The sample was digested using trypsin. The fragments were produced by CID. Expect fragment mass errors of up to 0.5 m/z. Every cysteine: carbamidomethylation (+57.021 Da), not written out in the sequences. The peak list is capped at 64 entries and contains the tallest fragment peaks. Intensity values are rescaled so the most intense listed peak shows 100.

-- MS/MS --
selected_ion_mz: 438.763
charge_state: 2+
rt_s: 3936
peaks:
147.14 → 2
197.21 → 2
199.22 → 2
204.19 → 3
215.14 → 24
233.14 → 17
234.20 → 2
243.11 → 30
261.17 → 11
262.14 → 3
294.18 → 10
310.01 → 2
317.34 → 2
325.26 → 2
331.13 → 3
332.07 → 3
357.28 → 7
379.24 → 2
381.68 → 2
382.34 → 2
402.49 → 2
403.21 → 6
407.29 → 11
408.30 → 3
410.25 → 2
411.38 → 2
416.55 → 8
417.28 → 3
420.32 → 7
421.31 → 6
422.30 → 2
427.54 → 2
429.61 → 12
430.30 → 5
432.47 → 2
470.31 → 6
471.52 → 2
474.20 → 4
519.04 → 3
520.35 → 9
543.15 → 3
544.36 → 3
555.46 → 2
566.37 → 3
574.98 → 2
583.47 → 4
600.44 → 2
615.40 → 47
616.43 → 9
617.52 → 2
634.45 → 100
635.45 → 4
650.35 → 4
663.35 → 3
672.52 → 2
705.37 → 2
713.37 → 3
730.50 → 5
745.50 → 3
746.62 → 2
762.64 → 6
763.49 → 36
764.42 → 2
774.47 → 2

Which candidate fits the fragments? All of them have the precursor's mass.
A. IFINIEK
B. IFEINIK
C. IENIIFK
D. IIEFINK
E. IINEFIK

Answer: C
b and y ion matches: 6 for A, 7 for B, 14 for C, 8 for D and 9 for E.

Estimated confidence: confident
Matched peaks:
  147.14 y1
  215.14 a2
  243.11 b2
  261.17 y4++
  294.18 y2
  357.28 b3
  407.29 y3
  408.30 y3 isotope
  429.61 precursor-H2O++
  470.31 b4
  520.35 y4
  566.37 b5-NH3
  583.47 b5
  634.45 y5
  635.45 y5 isotope
  713.37 b6-NH3
  730.50 b6
  745.50 y6-H2O
  746.62 y6-H2O isotope
  763.49 y6
  764.42 y6 isotope